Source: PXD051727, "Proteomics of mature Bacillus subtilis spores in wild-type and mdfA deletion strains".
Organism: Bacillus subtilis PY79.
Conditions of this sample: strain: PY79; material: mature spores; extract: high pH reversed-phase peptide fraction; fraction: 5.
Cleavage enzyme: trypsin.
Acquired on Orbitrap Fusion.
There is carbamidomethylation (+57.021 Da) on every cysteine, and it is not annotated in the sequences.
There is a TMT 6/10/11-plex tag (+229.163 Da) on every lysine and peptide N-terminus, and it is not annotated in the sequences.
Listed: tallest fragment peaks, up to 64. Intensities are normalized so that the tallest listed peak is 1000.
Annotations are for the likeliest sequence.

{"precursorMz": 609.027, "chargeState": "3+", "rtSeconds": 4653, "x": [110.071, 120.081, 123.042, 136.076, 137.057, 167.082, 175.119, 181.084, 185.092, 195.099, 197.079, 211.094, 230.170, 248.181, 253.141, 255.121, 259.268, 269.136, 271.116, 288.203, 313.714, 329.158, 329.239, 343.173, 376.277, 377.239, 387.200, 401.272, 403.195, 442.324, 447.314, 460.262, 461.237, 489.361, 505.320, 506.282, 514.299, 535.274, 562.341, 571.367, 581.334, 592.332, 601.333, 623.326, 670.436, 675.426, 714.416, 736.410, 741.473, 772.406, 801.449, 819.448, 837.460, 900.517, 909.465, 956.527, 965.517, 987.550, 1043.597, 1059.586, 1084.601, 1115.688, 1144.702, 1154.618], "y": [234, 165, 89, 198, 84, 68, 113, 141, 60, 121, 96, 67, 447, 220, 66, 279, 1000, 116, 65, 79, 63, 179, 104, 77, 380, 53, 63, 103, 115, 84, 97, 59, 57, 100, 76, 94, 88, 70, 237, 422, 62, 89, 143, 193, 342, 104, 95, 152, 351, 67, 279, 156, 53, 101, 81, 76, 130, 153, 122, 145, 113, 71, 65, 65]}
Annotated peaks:
175.119 y1+ +R
288.203 y2+ +L
514.299 y4+ +PE
601.333 y5+ +S
714.416 y6+ +L
801.449 y7+ +S
900.517 y8+ +V
987.550 y9+ +S
1084.601 y10+ +P
329.239 b1+ +V
442.324 b2+ +I
571.367 b3+ +E
670.436 b4+ +V
741.473 b5+ +A
230.170 whole tag
Suggested sequence: VIEVAPSVSLSPELR
Assignment confidence: 99%
Modified residues: only the fixed ones | Intensity explained: 31% | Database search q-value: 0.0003 | From protein: Pyruvate carboxylase (pyc, Q9KWU4) | Location: 243-257